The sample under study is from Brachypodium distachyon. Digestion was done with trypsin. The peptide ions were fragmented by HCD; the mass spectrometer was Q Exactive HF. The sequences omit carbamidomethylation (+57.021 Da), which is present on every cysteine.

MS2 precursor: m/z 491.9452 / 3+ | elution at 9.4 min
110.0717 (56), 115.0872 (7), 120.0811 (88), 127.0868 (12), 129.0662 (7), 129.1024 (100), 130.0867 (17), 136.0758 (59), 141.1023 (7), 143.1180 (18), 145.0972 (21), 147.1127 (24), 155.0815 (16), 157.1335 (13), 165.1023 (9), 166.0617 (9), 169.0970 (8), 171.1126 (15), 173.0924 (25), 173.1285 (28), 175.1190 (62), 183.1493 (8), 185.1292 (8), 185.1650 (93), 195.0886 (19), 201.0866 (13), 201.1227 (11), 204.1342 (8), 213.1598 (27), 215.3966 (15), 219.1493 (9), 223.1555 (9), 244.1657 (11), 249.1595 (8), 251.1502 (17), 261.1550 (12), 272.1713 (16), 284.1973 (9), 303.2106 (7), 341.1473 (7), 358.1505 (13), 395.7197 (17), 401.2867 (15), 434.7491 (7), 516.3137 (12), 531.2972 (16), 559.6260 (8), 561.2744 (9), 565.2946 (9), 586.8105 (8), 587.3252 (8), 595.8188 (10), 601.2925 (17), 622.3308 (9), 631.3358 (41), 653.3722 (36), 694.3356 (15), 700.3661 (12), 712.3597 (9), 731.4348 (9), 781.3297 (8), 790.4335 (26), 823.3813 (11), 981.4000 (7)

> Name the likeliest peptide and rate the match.
LVAEGTLHHDIIR (99%)

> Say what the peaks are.
110.0717 H immonium, 175.1190 y1+, 185.1650 a2+, 213.1598 b2+, 284.1973 b3+, 395.7197 y6++, 401.2867 y3+, 516.3137 y4+, 531.2972 y9++, 586.8105 y10-H2O++, 595.8188 y10++, 622.3308 y11-H2O++, 631.3358 y11++, 653.3722 y5+, 790.4335 y6+

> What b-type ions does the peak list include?
b2 and b3.

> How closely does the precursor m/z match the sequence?
The deviation from the calculated m/z of 491.9439 is +2.6 ppm.